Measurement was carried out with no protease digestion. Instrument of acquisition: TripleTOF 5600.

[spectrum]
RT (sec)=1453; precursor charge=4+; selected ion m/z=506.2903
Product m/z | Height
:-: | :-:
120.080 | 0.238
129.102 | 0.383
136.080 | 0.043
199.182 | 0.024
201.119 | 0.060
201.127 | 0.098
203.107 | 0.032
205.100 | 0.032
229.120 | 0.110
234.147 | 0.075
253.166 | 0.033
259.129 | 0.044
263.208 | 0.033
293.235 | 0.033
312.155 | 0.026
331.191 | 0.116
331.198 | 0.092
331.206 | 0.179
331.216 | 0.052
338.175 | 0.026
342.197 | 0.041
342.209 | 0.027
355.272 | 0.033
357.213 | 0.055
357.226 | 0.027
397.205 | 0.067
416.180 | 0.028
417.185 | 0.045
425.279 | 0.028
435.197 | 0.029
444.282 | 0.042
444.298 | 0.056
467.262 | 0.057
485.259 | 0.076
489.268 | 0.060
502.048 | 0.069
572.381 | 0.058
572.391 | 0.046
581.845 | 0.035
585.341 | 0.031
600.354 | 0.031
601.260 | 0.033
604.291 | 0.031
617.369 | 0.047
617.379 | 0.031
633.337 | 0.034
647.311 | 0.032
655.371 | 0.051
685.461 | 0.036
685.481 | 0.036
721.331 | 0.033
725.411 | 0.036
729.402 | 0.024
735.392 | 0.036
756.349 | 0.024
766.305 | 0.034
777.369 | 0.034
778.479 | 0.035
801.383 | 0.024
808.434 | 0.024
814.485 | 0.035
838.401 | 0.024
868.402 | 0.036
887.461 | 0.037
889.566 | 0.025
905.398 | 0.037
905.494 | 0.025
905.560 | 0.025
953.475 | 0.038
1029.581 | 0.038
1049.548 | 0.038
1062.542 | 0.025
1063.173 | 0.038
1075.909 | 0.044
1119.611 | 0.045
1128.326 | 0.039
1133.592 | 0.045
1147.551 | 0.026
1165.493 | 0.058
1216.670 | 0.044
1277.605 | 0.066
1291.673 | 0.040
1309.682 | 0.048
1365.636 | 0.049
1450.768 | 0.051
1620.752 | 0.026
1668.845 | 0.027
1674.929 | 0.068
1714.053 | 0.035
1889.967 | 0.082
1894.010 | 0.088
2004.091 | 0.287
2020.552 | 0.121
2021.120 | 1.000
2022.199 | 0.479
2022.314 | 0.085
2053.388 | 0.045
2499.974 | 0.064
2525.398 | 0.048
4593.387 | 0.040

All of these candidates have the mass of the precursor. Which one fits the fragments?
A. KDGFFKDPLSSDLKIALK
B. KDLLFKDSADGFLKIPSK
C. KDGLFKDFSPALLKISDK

The answer is B.

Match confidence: confident, 99%
Matched peaks:
  129.102 y1-H2O
  120.080 imm F
  331.198 y3
  1894.010 y17
  234.147 y2
  502.048 parent-NH3++++
  1674.929 b15-NH3
  572.381 y5
  357.213 b3
  1450.768 b13
  617.369 b5
  1133.592 b10
  444.282 y4
  685.461 y6
  581.845 y11++
  600.354 b5-NH3
  889.566 y8